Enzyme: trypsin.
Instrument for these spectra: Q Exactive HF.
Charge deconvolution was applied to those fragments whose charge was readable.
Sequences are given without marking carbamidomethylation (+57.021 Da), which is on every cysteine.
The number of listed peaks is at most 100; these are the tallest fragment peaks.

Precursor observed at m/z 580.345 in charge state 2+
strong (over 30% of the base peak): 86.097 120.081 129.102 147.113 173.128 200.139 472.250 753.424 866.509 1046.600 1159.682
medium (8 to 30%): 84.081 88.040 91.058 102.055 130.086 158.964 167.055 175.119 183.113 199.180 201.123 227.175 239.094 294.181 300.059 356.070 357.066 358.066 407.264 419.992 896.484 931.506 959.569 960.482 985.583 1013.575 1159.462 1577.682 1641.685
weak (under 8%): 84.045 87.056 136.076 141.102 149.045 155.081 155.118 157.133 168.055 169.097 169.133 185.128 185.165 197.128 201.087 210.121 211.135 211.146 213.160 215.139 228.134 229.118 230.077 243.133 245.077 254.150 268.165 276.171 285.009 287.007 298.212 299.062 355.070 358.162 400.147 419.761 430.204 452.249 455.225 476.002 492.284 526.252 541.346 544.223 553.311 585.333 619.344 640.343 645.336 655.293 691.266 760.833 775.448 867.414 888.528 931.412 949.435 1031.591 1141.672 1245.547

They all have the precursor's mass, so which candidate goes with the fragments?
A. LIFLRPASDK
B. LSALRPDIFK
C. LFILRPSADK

LSALRPDIFK, choice B.

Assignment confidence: high
Fragment assignments:
84.081: immonium K-NH3
86.097: immonium L/I
88.040: immonium D
120.081: immonium F
129.102: y1-H2O
130.086: y1-NH3
147.113: y1
157.133: AL-CO internal
173.128: a2
183.113: b2-H2O
185.128: AL internal
201.123: b2
229.118: DI internal
254.150: b3-H2O
276.171: y2-H2O
294.181: y2
407.264: y3
541.346: b5
619.344: y5
753.424: b7
775.448: y6
866.509: b8
888.528: y7
959.569: y8
985.583: a9
1013.575: b9
1046.600: y9
1159.682: precursor